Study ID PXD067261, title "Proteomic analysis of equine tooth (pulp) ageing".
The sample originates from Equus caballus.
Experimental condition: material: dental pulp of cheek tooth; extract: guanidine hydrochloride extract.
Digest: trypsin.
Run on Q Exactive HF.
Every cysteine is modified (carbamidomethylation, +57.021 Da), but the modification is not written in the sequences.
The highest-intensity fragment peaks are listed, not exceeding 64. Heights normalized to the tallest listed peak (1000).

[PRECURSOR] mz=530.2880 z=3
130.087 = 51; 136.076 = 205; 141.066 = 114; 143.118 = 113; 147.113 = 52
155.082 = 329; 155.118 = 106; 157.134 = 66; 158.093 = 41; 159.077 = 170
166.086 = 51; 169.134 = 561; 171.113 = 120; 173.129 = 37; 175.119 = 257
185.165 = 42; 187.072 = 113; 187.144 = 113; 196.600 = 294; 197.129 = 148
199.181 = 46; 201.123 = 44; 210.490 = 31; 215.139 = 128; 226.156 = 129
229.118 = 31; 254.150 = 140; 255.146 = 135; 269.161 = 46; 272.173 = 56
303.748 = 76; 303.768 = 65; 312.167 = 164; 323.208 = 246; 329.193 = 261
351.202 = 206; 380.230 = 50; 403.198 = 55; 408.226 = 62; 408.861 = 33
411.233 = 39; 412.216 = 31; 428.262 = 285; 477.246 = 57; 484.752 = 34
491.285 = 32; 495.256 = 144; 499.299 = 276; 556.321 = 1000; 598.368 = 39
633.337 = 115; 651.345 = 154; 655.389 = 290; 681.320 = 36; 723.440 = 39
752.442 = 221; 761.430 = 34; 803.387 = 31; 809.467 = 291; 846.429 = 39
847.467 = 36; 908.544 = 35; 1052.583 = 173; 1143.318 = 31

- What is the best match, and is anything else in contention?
  GEPGPVGSVGPVGAVGPR
Match confidence: near certain, 99%

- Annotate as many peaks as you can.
  y6: 556.321
int. PV-CO: 169.134
int. PG: 155.082
y9: 809.467
y7: 655.389
y4: 428.262
y5: 499.299
y3: 329.193
y1: 175.119
y8: 752.442
int. PGPV: 351.202
y12: 1052.583
a2: 159.077
y3-NH3: 312.167
int. PV: 197.129
int. PGPVGS: 495.256
int. GPV: 254.150
y2-NH3: 255.146
int. AV: 171.113
int. AV-CO: 143.118
b2: 187.072
int. PGPVG: 408.226
y2: 272.173
y1-NH3: 158.093
y4-NH3: 411.233
b8: 681.320

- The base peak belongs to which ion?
  The annotation at m/z 556.321 is y6, which stands for the last 6 residues (GAVGPR), charge 1+.

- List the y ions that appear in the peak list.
  y1, y2, y3, y4, y5, y6, y7, y8, y9 and y12.

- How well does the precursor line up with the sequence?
  +3.3 ppm, based on a calculated m/z of 530.2862.

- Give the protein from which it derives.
  Collagen type I alpha 2 chain (COL1A2, F6RTI8), residues 977 to 994.